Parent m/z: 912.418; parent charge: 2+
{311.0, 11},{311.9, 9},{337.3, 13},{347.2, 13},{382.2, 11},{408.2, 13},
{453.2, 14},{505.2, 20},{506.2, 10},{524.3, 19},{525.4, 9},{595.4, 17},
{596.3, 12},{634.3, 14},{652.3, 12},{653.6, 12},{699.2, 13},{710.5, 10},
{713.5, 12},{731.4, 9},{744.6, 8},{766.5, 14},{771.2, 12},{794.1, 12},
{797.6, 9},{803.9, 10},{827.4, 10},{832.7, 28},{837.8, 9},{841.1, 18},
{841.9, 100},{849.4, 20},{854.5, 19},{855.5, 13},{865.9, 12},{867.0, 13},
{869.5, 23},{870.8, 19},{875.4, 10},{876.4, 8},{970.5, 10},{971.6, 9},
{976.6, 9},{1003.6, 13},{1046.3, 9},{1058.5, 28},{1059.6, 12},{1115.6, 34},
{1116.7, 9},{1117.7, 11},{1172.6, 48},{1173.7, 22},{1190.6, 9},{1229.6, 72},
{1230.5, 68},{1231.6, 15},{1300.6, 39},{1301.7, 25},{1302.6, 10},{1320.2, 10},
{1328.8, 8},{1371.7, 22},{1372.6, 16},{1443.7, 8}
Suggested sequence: AAPAAAAAGGGFGGYESAGDR
Conf.: high, 99%
Molecular formula: C77H114N24O28
Intensity explained: 50%
Bonds covered: 11 of 20
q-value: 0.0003
Protein match: RHOMBOID-like protein (LOC123112772, A0A3B6LQZ1)
Position in protein: 11-31
Explained peaks: y3 347.2; b5 382.2; b6 453.2; y5 505.2; b7 524.3; b7 isotope 525.4; b8 595.4; y6 or b9-H2O 634.3; b9 652.3; b11 766.5; y8 854.5; y8 isotope 855.5; b13 970.5; y10 1058.5; y10 isotope 1059.6; y11 1115.6; y11 isotope 1116.7; y12 1172.6; y12 isotope 1173.7; b15 1190.6; y13 1229.6; y13 isotope 1230.5; y14 1300.6; y15 1371.7; y15 isotope 1372.6

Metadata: Organisms in this study: Triticum aestivum and [Pennisetum] glaucum subsp. monodii. Experimental condition: extract: total protein, SDS-PAGE pre-fractionated, in-gel tryptic digest. Protein cleavage by trypsin. These are CID spectra acquired on LTQ Orbitrap Elite. Fragment masses are of low resolution, good to about 0.5 m/z.